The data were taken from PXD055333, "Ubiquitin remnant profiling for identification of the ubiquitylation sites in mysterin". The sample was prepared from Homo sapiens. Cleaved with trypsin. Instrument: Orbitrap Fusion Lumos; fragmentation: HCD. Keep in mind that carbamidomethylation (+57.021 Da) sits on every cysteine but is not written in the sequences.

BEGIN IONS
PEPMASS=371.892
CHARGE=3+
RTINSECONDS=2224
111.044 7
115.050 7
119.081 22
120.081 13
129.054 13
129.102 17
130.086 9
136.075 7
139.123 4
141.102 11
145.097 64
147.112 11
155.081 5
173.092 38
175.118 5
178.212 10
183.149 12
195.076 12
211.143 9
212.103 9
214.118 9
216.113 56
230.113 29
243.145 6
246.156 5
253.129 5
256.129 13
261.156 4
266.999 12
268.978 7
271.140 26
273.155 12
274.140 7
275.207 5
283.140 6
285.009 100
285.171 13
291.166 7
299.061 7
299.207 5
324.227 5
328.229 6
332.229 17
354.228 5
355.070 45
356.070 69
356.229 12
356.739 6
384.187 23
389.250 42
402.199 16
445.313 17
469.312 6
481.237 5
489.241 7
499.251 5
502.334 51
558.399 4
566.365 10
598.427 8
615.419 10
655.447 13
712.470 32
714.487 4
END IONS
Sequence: TATQPLLK[GG]K
Posterior probability: 0.99
Modified residues: a diglycine remnant of ubiquitin on K8 | Backbone bonds with an ion: 7 of 8 | Observed mass: 1112.654 Da | Order not shown by the fragments: T1-A2
Annotated peaks: a2 145.097; y3 502.334; y2 389.250; b2 173.092; y5 712.470; b4-H2O 384.187; y1-H2O 129.102; b4 402.199; b3-H2O 256.129; y1 147.112; y4 615.419; internal PLLK[GG] 566.365; y1-NH3 130.086; b3 274.140; y5(2+) 356.739; internal LLK[GG] 469.312; b2-H2O 155.081; b5-H2O 481.237; b5 499.251; internal PLL 324.227